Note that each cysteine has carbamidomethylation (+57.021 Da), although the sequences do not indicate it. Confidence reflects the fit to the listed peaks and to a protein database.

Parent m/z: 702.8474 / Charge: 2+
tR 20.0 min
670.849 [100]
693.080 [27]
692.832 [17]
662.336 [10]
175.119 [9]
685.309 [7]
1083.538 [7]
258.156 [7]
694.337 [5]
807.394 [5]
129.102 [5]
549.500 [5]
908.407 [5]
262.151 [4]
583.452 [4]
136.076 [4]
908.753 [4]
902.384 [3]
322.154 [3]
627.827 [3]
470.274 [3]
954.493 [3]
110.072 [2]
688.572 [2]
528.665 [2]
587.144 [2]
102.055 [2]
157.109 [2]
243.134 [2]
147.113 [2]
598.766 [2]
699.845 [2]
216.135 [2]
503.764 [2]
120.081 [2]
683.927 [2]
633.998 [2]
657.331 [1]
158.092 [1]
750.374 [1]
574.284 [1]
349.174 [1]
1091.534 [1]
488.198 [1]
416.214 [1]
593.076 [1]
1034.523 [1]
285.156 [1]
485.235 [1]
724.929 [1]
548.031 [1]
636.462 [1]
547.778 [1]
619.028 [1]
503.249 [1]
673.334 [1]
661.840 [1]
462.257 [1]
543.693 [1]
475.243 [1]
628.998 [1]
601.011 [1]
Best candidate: RALEQQVEEM[+15.9949]R [0.90]
Mods: oxidation on M10; Calculated monoisotopic mass: 1403.6827 Da; Mass error: -1.8 ppm; Share of listed intensity explained: 48%; Bond coverage: 4 of 10; Species: Mus musculus; Precursor neutral mass: 1403.680 Da; Residues the ladder does not order: R1-E4, Q5-E8
Assignments: E immonium (102.055) | y1-H2O (157.109) | y1-NH3 (158.092) | y1 (175.119) | y2-CH4SO (258.156) | y2 (322.154) | b4 (470.274) | precursor-CH4SO^2 (670.849) | precursor-NH3^2 (694.337) | b8 (954.493) | b9 (1083.538)

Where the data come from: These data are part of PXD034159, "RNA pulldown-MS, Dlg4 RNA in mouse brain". Source species: Mus musculus. The sample: material: brain lysate; extract: RNA pulldown eluate (biotin elution). Cleavage enzyme: trypsin. Note that the instrument was Q Exactive HF.